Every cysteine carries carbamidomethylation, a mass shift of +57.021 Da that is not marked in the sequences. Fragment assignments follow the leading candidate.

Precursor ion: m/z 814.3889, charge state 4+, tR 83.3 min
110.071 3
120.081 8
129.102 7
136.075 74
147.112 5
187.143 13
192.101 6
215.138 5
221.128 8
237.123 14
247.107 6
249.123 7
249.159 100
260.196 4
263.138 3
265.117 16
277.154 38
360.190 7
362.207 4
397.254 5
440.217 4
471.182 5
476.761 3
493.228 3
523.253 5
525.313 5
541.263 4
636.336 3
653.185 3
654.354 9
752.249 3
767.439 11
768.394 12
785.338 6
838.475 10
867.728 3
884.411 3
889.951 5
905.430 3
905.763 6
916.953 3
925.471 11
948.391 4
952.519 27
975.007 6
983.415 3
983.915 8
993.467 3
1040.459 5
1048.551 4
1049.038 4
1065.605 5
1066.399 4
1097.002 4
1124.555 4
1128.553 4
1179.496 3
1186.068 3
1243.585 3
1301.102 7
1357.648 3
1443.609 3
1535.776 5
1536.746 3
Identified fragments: 147.11 (y1 +K); 260.20 (y2 +I); 397.25 (y3 +H); 525.31 (y4 +Q); 767.44 (y6 +LE); 838.48 (y7 +A); 952.52 (y8 +N); 476.76 (y8^2); 1065.61 (y9 +I); 1535.78 (y14); 768.39 (y14^2); 889.95 (y16^2 +KD); 925.47 (y17^2 +A); 975.01 (y18^2 +V); 1048.55 (y19^2 +F); 1128.55 (y20^2 +C); 1186.07 (y21^2 +D); 1243.59 (y22^2 +D); 867.73 (y23^3 +D); 1357.65 (y24^2 +I); 905.43 (y24^3); 993.47 (y26^3 +YT); 277.15 (b2 +YI); 440.22 (b3 +Y); 541.26 (b4 +T); 654.35 (b5 +I); 884.41 (b7 +DD); 1301.10 (b23^2); 129.10 (y1-H2O); 916.95 (y17-NH3^2); 523.25 (b4-H2O); 636.34 (b5-H2O); 249.16 (a2); 187.14 (TI-CO internal); 215.14 (TI internal); 237.12 (YT-CO internal); 247.11 (YT-H2O internal); 265.12 (YT internal); 471.18 (PSGND internal); 493.23 (YTID internal); 110.07 (H immonium); 120.08 (F immonium); 136.08 (Y immonium); 905.76 (y24^3 iso1)
Potential peptides:
- YIYTIDDDCFVAKDPSGNDINALEQHIK | 99%
Modified residues: only the fixed ones
Chemical formula: C143H216N36O49S
Backbone bonds with an ion: 21 of 27
Protein's organism: Marchantia polymorpha

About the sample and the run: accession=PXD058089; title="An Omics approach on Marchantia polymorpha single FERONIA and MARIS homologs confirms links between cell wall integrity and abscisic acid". The sample originates from Marchantia polymorpha. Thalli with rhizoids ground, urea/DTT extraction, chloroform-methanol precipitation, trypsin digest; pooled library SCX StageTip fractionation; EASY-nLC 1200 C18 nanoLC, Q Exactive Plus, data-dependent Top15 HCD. Recorded for this sample: run type: fraction series; material: thallus with rhizoids; pooled conditions: Tak-1, Tak-2, Mpfer-1, Mpmri-1; extract: strong cation exchange fractionation; fraction: SCX fraction 8. The digesting enzyme was trypsin. Instrument = Q Exactive Plus; fragmentation = HCD.